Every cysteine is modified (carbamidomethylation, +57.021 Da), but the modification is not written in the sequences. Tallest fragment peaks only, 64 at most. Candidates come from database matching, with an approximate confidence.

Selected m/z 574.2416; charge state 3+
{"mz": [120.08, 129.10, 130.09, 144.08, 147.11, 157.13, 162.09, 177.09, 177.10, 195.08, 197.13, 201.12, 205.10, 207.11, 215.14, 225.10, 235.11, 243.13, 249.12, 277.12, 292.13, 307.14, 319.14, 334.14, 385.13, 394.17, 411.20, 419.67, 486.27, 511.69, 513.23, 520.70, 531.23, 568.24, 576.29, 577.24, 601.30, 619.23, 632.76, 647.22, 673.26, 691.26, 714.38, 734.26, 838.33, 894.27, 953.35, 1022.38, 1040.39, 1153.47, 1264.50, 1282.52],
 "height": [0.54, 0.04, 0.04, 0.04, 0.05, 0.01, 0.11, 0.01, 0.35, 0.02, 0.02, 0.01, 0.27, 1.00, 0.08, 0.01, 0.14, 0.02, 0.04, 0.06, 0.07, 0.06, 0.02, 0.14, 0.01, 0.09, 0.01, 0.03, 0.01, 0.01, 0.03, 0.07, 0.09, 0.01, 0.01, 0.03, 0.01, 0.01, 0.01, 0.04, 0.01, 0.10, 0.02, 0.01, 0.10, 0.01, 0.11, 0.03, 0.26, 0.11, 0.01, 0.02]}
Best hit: SFGFELSDFCHSCK
Assignment confidence: high
Formula: C75H105N19O24S2; Monoisotopic mass: 1719.7021 Da; Precursor error: +0.5 ppm; Order not shown by the fragments: S1-F2
Annotated peaks: 147.11 (y1), 307.14 (y2), 394.17 (y3), 531.23 (y4), 691.26 (y5), 838.33 (y6), 419.67 (y6^2+), 953.35 (y7), 1040.39 (y8), 520.70 (y8^2+), 1153.47 (y9), 577.24 (y9^2+), 1282.52 (y10), 235.11 (b2), 292.13 (b3), 568.24 (b5), 129.10 (y1-H2O), 130.09 (y1-NH3), 513.23 (y4-H2O), 1022.38 (y8-H2O), 511.69 (y8-H2O^2+), 1264.50 (y10-H2O), 632.76 (y10-H2O^2+), 207.11 (a2), 177.10 (internal-FG-CO), 201.12 (internal-LS), 205.10 (internal-FG), 215.14 (internal-EL-CO), 225.10 (internal-HS), 243.13 (internal-EL), 249.12 (internal-FE-CO), 277.12 (internal-FE), 334.14 (internal-GFE), 385.13 (internal-CHS), 120.08 (Imm-F)

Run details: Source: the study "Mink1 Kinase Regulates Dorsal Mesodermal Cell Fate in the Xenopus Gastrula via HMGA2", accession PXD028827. Taxonomy: Xenopus tropicalis. Sample conditions: material: whole embryo lysate, soluble fraction; genotype: mink1 crispant; treatment: Cas9 with mink1 sgRNA injection; time: stage 12. Spectra were acquired on LTQ Orbitrap Elite.